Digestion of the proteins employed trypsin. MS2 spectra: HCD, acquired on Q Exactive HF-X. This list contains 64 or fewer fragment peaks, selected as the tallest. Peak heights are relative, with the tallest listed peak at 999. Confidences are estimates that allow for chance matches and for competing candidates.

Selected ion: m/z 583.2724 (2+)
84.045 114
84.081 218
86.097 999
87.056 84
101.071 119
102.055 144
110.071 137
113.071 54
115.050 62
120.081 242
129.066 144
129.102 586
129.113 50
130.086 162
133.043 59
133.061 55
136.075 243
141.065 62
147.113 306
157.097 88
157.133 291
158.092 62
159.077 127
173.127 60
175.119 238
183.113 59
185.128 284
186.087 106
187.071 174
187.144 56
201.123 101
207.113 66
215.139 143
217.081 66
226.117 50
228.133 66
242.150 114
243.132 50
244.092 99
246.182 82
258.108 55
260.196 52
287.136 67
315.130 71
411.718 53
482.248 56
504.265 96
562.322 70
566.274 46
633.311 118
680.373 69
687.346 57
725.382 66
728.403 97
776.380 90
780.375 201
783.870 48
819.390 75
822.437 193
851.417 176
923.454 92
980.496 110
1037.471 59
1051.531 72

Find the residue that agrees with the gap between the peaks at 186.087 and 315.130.
The peaks are 129.043 apart, matching glutamate (E) with residue mass 129.043.

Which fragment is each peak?
m/z 147.113: y1
m/z 246.182: y2
m/z 504.265: y4
m/z 633.311: y5
m/z 780.375: y6
m/z 851.417: y7
m/z 1037.471: y9
m/z 129.066: b2
m/z 186.087: b3
m/z 315.130: b4
m/z 129.102: y1-H2O
m/z 130.086: y1-NH3
m/z 101.071: a2
m/z 158.092: a3
m/z 287.136: a4
m/z 244.092: int GGE
m/z 258.108: int GEA
m/z 84.045: imm. E-H2O
m/z 84.081: imm. K-NH3
m/z 102.055: imm. E
m/z 120.081: imm. F

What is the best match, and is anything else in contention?
#1 AGGEAFEEEVK, probability 0.99